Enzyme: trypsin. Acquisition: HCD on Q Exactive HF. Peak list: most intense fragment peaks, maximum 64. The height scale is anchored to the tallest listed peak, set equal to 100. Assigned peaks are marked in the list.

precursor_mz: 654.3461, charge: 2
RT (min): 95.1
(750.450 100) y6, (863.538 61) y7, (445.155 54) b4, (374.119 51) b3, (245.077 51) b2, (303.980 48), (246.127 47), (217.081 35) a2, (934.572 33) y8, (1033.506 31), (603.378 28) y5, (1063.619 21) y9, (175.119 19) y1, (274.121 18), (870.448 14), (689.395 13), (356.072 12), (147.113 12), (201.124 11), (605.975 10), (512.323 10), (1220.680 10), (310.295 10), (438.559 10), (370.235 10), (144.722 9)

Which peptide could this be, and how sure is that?
DEEAIFTTLIR (firm, 99%)

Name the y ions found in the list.
y1, y5, y6, y7, y8 and y9.

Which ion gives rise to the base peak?
The signal at m/z 750.450 is annotated y6: the last 6 residues (FTTLIR), charge 1+.